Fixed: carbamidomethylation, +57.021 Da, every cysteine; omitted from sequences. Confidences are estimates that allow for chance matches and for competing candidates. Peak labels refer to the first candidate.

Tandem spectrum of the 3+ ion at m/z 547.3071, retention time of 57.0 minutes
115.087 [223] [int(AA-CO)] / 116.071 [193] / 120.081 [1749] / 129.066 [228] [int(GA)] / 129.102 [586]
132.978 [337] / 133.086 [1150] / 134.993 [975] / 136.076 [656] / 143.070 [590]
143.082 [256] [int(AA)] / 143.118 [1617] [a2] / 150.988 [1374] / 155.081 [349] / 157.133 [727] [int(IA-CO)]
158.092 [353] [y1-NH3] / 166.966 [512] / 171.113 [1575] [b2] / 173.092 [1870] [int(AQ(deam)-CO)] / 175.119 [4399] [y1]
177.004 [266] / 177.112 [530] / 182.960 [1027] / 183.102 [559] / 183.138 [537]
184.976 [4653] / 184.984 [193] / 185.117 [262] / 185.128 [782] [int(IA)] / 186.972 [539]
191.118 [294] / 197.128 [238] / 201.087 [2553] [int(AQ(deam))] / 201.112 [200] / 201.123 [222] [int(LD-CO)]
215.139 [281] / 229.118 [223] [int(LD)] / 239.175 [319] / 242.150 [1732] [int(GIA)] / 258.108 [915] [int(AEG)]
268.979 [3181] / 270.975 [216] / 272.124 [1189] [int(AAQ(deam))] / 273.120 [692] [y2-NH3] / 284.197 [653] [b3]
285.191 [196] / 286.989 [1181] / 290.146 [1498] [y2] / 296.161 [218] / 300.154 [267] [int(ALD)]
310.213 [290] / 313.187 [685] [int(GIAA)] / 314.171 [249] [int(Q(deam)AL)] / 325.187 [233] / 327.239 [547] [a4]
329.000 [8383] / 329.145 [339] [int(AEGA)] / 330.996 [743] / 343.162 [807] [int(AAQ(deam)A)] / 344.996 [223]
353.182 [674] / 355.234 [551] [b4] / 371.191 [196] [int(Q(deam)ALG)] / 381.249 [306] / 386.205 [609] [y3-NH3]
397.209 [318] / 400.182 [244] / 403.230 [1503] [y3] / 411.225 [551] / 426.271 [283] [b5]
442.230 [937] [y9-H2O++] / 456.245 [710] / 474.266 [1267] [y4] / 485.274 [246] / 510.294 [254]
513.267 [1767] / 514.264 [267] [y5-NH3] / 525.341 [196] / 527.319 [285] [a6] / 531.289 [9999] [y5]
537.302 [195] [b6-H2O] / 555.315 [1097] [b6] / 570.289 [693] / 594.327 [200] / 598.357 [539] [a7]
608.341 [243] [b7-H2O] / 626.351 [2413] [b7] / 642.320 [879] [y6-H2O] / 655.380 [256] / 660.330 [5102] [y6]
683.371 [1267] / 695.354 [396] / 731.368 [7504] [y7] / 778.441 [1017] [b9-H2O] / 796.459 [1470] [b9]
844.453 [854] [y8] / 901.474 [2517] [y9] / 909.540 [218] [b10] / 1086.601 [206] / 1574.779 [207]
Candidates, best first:
1) IGIAAQ(deam)ALGIAEGALDR | very strong, 99%
PTMs: deamidation on Q6; Molecular formula: C71H122N20O24; Monoisotopic mass: 1638.8941 Da; Precursor mass error: +3.3 ppm; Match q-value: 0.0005; Protein's organism: Roseburia intestinalis; Neutral mass: 1638.899 Da; Order not fixed by the main ion series: I1-G2

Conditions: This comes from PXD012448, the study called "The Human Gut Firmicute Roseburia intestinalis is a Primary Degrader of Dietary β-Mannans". The sample comes from Roseburia intestinalis L1-82. Experimental condition: strain: L1-82; genome: PRJNA30005; medium: YCFA with 0.5% acetylated galactoglucomannan; time: mid-exponential phase. Proteolytic enzyme: trypsin. Fragmentation by HCD; spectra measured on Q Exactive.